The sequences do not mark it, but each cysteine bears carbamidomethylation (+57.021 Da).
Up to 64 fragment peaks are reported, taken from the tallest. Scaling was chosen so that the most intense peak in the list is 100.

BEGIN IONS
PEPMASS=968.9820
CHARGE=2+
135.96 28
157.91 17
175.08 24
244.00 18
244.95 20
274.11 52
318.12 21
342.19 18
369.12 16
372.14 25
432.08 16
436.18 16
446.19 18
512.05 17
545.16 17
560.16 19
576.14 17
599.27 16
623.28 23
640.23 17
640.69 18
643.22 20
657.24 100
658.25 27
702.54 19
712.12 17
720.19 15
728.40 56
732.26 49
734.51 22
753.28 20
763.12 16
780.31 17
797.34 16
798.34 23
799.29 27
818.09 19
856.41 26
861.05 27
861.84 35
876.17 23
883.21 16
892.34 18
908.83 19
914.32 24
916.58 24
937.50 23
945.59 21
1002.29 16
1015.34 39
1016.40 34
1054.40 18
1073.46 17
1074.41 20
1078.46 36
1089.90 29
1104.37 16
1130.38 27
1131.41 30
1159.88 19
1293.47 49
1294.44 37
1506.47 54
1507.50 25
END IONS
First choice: AVFLGGVYDTWAPGGGDVR [high, 99%]
PTMs: none; Chemical formula: C89H129N23O26; Calculated monoisotopic mass: 1935.9479 Da; Mass error: +0.8 ppm; Bond coverage: 13 of 18; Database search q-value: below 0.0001; Protein: Photosystem II CP43 reaction center protein (psbC, Q118V6); Location: 165-183; Species: Trichodesmium erythraeum
Annotated peaks:
y1: 175.08
y2: 274.11
y4: 446.19
y6: 560.16
y7: 657.24
y8: 728.40
y9: 914.32
y10: 1015.34
y11: 1130.38
y12: 1293.47
y15: 1506.47
b3: 318.12
b6: 545.16
y1-17: 157.91
y3-17: 372.14
y7-17: 640.23
Y immonium: 135.96
y7 iso1: 658.25
y12 iso1: 1294.44
y15 iso1: 1507.50

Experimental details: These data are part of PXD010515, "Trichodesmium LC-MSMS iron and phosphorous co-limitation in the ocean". Origin (species): Trichodesmium erythraeum IMS101. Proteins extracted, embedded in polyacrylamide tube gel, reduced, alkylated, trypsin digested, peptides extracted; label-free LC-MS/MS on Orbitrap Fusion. enzyme=trypsin. The experiment used Orbitrap Fusion as its mass spectrometer. Fragment tolerance: 0.5 m/z.